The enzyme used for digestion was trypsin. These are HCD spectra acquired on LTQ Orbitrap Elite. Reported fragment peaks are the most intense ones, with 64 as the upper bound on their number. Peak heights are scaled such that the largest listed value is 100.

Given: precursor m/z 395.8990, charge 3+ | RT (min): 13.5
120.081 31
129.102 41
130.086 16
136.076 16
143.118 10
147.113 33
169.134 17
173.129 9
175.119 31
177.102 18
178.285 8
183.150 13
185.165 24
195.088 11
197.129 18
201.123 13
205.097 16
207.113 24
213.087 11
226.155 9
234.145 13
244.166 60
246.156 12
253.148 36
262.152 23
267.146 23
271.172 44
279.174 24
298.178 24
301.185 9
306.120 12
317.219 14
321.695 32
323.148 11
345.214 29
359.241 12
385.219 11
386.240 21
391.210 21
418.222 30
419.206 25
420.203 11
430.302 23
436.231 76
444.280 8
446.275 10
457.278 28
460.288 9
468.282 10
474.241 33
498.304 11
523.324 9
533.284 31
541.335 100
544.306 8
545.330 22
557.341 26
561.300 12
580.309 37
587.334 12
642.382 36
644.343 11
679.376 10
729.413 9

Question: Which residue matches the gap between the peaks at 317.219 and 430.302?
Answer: That is a gap of 113.083, so it matches leucine or isoleucine (L/I) (residue mass 113.084).

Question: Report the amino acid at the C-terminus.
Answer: It is lysine (K).

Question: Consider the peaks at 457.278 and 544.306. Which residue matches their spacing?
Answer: It works out to 87.028, which fits serine (S) (residue mass 87.032).

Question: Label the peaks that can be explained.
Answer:
ion	m/z
y_1-H2O	129.10
y_1-NH3	130.09
y_1	147.11
y_3	317.22
y_6²⁺	321.70
b_4	386.24
y_4	430.30
b_5	457.28
b_6	544.31
y_5	545.33
y_6	642.38
y_7	729.41

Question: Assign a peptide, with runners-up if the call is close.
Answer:
1. KGSLASPDLGLK (near certain, 99%)

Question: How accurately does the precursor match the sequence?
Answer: Using the theoretical m/z of 395.8994, one obtains an error of -1.1 ppm.